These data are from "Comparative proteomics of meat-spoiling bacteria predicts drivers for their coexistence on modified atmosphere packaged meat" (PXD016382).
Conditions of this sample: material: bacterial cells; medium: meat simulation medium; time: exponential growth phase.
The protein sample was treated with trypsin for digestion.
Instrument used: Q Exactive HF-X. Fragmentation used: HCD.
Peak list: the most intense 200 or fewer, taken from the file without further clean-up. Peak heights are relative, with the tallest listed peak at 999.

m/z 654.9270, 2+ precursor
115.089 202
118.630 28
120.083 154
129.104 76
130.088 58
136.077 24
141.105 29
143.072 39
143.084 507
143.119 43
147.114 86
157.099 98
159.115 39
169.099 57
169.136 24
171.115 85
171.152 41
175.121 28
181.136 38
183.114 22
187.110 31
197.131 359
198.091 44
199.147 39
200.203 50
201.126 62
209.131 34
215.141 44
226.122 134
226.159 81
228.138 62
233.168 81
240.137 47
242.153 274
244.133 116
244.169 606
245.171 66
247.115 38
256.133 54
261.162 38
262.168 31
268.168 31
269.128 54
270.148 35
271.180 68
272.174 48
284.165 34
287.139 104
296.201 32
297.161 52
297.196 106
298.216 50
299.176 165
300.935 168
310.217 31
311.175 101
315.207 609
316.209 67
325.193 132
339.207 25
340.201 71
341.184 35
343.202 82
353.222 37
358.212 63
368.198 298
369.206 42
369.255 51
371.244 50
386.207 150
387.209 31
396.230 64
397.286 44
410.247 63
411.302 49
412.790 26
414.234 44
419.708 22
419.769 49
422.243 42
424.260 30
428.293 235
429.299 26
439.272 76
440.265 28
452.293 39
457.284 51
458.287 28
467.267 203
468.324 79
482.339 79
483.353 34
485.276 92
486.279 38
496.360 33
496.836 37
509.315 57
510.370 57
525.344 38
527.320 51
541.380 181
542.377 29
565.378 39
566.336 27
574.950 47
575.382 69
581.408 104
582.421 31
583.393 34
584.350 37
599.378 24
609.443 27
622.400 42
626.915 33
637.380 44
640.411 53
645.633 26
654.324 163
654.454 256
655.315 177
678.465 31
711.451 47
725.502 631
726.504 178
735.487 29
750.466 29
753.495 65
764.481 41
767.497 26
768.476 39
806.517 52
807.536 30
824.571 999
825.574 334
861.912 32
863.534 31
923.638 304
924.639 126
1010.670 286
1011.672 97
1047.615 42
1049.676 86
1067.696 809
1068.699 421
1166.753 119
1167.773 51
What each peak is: {"147.114": "y1", "244.169": "y2", "315.207": "y3", "428.293": "y4", "541.380": "y5", "725.502": "y7", "824.571": "y8", "412.790": "y8²⁺", "923.638": "y9", "1010.670": "y10", "1067.696": "y11", "1166.753": "y12", "143.084": "b2", "242.153": "b3", "299.176": "b4", "386.207": "b5", "485.276": "b6", "584.350": "b7", "768.476": "b9", "129.104": "y1-H2O", "130.088": "y1-NH3", "226.159": "y2-H2O", "297.196": "y3-H2O", "807.536": "y8-NH3", "496.836": "y10-H2O²⁺", "1049.676": "y11-H2O", "525.344": "y11-H2O²⁺", "575.382": "y12-NH3²⁺", "368.198": "b5-H2O", "467.267": "b6-H2O", "566.336": "b7-H2O", "637.380": "b8-H2O", "750.466": "b9-H2O", "863.534": "b10-H2O", "115.089": "a2", "271.180": "a4", "358.212": "a5", "457.284": "a6", "141.105": "internal-AP-CO", "143.119": "internal-AV-CO", "157.099": "internal-VG", "159.115": "internal-SV-CO", "169.099": "internal-AP", "171.115": "internal-AV", "171.152": "internal-VV-CO", "187.110": "internal-SV", "199.147": "internal-VV", "226.122": "internal-VGS-H2O", "228.138": "internal-AVG", "244.133": "internal-VGS", "298.216": "internal-ALL", "343.202": "internal-VGSV", "397.286": "internal-VALL", "411.302": "internal-ALLL", "245.171": "y2 M+1", "316.209": "y3 M+1", "387.209": "b5 M+1", "429.299": "y4 M+1", "458.287": "a6 M+1", "486.279": "b6 M+1", "726.504": "y7 M+1", "825.574": "y8 M+1", "924.639": "y9 M+1", "1011.672": "y10 M+1", "1068.699": "y11 M+1"}
Matches:
#1 AAVGSVVALLLAPK [high, 99%]
PTMs: none; Explained intensity: 68%; Backbone bonds with an ion: 11 of 13; Specificity: one end was not made by the enzyme; Order taken from the database: A8-L9